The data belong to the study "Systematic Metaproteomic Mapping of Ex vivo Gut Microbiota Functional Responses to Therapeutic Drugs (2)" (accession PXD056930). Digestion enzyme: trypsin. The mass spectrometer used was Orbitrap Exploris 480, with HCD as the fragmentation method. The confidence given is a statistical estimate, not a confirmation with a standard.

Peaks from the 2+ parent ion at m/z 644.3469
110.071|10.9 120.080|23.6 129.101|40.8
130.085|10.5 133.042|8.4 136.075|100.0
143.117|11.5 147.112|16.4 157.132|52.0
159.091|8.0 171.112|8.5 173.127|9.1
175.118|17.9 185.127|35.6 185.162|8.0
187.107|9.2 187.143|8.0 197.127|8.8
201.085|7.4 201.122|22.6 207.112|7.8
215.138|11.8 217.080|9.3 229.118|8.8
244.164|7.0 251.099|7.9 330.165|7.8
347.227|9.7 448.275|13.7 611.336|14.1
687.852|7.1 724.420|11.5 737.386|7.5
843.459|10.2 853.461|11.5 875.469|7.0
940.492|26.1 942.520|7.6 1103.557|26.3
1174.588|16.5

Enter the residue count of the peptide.
Residue count: 11.

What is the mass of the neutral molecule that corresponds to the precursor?
Evaluating 2 × (m/z − 1.00728) gives 1286.679 Da.

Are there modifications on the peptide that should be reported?
None.

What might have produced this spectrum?
IAYSELYTSLK (prob. 0.99)

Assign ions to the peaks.
129.101 [y1-H2O], 130.085 [y1-NH3], 136.075 [imm. Y], 147.112 [y1], 157.132 [a2], 173.127 [int SL-CO], 185.127 [b2], 201.122 [int SL], 217.080 [int SE], 251.099 [int YS], 330.165 [int SEL], 347.227 [y3], 448.275 [y4], 611.336 [y5], 724.420 [y6], 853.461 [y7], 940.492 [y8], 1103.557 [y9], 1174.588 [y10]

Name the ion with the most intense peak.
mz=136.075; ion=imm. Y; description=the immonium ion of tyrosine

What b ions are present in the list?
b2.

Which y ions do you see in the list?
y1, y3, y4, y5, y6, y7, y8, y9 and y10.